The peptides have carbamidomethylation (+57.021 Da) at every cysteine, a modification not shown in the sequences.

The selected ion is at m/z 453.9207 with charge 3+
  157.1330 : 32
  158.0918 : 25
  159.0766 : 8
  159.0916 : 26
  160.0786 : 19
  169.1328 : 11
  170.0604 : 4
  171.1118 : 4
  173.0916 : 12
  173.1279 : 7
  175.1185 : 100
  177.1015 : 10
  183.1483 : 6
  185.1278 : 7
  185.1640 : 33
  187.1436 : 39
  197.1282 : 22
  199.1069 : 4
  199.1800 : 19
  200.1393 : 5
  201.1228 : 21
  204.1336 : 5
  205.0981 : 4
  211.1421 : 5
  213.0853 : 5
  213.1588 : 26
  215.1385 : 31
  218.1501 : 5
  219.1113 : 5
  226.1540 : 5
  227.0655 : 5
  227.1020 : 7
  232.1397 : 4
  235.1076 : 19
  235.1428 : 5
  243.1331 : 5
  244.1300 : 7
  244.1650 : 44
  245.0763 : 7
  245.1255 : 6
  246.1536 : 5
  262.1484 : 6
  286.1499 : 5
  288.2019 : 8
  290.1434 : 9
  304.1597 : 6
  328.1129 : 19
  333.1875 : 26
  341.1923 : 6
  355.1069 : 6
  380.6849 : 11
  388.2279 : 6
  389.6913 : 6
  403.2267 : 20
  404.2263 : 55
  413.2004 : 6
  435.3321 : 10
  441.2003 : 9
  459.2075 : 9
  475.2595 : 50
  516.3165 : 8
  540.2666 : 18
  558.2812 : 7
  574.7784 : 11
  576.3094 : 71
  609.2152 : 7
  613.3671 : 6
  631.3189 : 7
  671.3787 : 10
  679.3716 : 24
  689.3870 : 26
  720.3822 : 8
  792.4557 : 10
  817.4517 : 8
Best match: VLEDTILTAAASR
ID confidence: 0.99
Modified residues: none
Chemical formula: C58H102N16O21
Calculated mass: 1358.7405 Da
Precursor error: -0.2 ppm
Backbone bonds with an ion: 9 of 12
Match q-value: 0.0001
Residues whose order the peaks leave open: V1-L2, E3-T5
Identified fragments: y1-17 (158.0918), int(AS) (159.0766), int(TA) (173.0916), y1 (175.1185), a2 (185.1640), int(TI-28) (187.1436), int(TI-18) (197.1282), b2 (213.1588), int(TI) (215.1385), int(ED-18) (227.0655), int(LE) (243.1331), int(TAA) (244.1300), int(ED) (245.0763), y2-17 (245.1255), y2 (262.1484), y3 (333.1875), y4 (404.2263), int(LEDT) (459.2075), y5 (475.2595), b5-18 (540.2666), b5 (558.2812), y6 (576.3094), y7-18 (671.3787), y7 (689.3870)

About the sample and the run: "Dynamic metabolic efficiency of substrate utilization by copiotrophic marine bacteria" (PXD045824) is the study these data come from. Species in the dataset: Alteromonas macleodii and Ruegeria pomeroyi DSS-3. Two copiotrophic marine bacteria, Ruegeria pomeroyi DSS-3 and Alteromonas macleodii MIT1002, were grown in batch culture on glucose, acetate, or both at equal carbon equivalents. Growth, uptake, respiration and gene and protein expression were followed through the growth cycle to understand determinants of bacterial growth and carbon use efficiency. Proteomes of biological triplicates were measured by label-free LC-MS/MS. The sample: strain: DSS-3; material: cells; medium: acetate. The peptides come from proteins digested with trypsin. The instrument was Orbitrap Fusion.